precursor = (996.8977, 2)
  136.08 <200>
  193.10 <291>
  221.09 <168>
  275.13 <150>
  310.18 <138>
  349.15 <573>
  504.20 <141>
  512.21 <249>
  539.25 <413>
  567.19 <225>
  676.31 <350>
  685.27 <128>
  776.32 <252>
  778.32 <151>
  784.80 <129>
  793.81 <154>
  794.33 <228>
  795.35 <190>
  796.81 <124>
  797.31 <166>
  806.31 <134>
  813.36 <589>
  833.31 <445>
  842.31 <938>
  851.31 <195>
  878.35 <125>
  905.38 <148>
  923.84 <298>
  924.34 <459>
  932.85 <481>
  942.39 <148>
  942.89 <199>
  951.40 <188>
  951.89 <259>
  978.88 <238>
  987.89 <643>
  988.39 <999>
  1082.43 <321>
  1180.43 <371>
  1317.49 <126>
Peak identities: 136.08 Imm-Y | 193.10 a2 | 221.09 b2 | 275.13 int(HH) | 310.18 y2 | 349.15 b3 | 512.21 b4 | 539.25 y5 | 676.31 y6 | 784.80 b13(2+) | 795.35 y7-H2O | 813.36 y7 | 833.31 b14-H2O(2+) | 842.31 b14(2+) | 878.35 y14-NH3(2+) | 905.38 b7 | 923.84 b15(2+) | 924.34 b15(2+) M+1 | 987.89 parent-H2O(2+) | 988.39 parent-NH3(2+) | 1180.43 b9 | 1317.49 b10
Best hit: GYQYILEC(cam)DHHGGDYK + a calcium ion in place of two protons (+37.947 Da) (site open) (fairly high)
Observed mass: 1991.781 Da

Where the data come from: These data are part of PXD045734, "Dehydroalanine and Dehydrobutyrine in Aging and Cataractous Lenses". organism=Homo sapiens. Recorded for this sample: material: lens fiber cells; extract: urea-insoluble fraction. Protease for the digest: trypsin. Spectra were recorded on Q Exactive using HCD fragmentation.